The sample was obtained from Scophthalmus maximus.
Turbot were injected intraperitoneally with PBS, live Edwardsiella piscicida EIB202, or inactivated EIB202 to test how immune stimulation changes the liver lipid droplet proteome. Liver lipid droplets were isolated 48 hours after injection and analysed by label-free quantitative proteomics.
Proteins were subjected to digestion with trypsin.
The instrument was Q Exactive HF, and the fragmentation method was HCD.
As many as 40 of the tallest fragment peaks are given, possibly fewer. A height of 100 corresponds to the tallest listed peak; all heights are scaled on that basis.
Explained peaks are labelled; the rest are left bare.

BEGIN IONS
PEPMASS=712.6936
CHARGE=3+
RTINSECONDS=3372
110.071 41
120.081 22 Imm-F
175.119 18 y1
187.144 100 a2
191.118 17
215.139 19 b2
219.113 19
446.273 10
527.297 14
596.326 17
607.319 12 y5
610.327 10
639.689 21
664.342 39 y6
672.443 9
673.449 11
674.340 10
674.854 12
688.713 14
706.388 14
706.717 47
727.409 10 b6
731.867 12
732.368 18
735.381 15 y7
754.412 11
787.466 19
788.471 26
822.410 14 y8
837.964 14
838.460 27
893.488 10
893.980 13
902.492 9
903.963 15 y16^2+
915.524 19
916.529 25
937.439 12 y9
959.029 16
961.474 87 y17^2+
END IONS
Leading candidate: TIDQLRPFLDDSAGGFVER
Certainty: confident
Modifications: none
Chemical formula: C94H146N26O31
Monoisotopic mass: 2135.0647 Da
Backbone bonds with an ion: 9 of 18
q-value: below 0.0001
Measured neutral mass: 2135.059 Da